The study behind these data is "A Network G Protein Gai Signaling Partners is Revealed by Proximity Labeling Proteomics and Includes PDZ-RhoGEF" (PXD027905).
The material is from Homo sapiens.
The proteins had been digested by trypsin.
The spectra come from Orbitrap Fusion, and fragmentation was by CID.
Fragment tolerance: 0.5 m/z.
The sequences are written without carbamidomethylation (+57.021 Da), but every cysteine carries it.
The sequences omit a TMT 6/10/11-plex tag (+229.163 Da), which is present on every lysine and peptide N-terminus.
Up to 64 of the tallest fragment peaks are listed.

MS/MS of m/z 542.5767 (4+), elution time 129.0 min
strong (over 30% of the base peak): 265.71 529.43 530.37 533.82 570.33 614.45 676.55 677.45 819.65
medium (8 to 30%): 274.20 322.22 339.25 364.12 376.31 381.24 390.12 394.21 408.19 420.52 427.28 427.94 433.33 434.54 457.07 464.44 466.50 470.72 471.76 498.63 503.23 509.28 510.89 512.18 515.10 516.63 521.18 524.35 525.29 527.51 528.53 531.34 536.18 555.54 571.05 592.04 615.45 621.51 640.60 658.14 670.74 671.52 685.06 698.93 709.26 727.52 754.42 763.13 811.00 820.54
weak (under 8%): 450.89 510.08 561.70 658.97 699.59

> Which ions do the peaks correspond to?
y1 +K = 376.31, y2 +G = 433.33, y3 +P = 530.37, y8^2 = 515.10, y10^2 +QA = 614.45, y11^2 +S = 658.14, b3 +SLV = 529.43, b9^2 = 570.33, b14^2 = 819.65, y3 iso1 = 531.34

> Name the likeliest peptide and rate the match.
SLVPQVSQATGVQLPGK (very high)